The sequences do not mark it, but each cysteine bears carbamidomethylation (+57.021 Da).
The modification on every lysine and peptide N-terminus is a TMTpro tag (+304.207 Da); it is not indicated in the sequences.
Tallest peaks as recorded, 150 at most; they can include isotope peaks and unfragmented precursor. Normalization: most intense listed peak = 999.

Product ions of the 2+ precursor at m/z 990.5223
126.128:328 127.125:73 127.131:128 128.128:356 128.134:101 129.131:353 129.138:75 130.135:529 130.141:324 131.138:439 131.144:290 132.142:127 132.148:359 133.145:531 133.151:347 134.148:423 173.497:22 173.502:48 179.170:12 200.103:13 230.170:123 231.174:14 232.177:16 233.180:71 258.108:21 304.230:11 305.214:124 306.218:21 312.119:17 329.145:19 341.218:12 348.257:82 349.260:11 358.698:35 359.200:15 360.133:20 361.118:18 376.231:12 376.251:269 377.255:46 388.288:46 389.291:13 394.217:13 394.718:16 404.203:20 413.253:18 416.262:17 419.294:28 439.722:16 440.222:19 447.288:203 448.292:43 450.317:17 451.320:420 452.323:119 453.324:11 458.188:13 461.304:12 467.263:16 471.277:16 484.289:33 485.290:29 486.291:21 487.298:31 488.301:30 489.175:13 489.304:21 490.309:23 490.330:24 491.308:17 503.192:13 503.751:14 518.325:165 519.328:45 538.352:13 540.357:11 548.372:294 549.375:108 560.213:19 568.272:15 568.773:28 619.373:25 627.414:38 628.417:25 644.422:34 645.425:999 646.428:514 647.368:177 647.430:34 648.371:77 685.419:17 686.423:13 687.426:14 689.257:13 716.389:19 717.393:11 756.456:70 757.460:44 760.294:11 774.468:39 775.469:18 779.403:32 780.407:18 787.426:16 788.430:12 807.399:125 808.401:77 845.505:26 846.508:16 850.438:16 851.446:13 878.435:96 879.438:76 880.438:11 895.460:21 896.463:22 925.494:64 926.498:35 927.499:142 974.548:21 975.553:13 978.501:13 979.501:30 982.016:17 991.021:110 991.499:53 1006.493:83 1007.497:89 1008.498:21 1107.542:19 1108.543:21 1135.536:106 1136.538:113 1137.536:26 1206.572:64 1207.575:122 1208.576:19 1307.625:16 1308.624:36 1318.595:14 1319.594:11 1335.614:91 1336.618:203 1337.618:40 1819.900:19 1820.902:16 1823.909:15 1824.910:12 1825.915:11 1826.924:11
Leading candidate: AAAECAQEAEPPK [0.99]
Modified residues: only the fixed ones; Chemical formula: C72[13C]14H140N18[15N]4O28S; Intensity explained: 83%; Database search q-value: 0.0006; Protein: Protein unc-13 homolog A (Unc13a, Q62768); Precursor neutral mass: 1979.030 Da
Explained peaks: 126.128 is reporter ion | 127.125 is reporter ion | 127.131 is reporter ion | 128.128 is reporter ion | 128.134 is reporter ion | 129.131 is reporter ion | 129.138 is reporter ion | 130.135 is reporter ion | 130.141 is reporter ion | 131.138 is reporter ion | 131.144 is reporter ion | 132.142 is reporter ion | 132.148 is reporter ion | 133.145 is reporter ion | 133.151 is reporter ion | 134.148 is reporter ion | 200.103 is AQ internal | 258.108 is QE internal | 305.214 is cleaved tag | 306.218 is cleaved tag 13C | 329.145 is AQE internal | 348.257 is a1 | 349.260 is a1 13C | 360.133 is CAQ internal | 361.118 is AEC internal | 376.251 is b1 | 377.255 is b1 13C | 419.294 is a2 | 447.288 is b2 | 448.292 is b2 13C | 451.320 is y1 | 452.323 is y1 13C | 453.324 is y1 13C2 | 458.188 is QEAE internal | 489.175 is ECAQ internal | 490.330 is a3 | 518.325 is b3 | 519.328 is b3 13C | 548.372 is y2 | 549.375 is y2 13C | 619.373 is a4 | 627.414 is y3-H2O | 628.417 is y3-H2O 13C | 645.425 is y3 | 646.428 is y3 13C | 647.368 is b4 | 647.430 is y3 13C2 | 648.371 is b4 13C | 756.456 is y4-H2O | 757.460 is y4-H2O 13C | 774.468 is y4 | 775.469 is y4 13C | 779.403 is a5 | 780.407 is a5 13C | 807.399 is b5 | 808.401 is b5 13C | 845.505 is y5 | 846.508 is y5 13C | 850.438 is a6 | 851.446 is a6 13C | 878.435 is b6 | 879.438 is b6 13C | 880.438 is b6 13C2 | 974.548 is y6 | 975.553 is y6 13C | 978.501 is a7 | 982.016 is precursor-NH3++ | 1006.493 is b7 | 1007.497 is b7 13C | 1008.498 is b7 13C2 | 1107.542 is a8 | 1108.543 is a8 13C | 1135.536 is b8 | 1136.538 is b8 13C | 1137.536 is b8 13C2 | 1206.572 is b9 | 1307.625 is a10 | 1318.595 is b10-NH3 | 1319.594 is b10-NH3 13C | 1335.614 is b10

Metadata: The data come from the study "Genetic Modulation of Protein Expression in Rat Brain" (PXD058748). Taxon: Rattus norvegicus. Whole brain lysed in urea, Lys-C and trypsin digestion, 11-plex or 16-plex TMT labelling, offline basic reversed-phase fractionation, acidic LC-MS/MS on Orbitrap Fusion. Sample details: material: whole brain. Protease: trypsin. The fragmentation method was HCD, and the measurements were made on Orbitrap Fusion.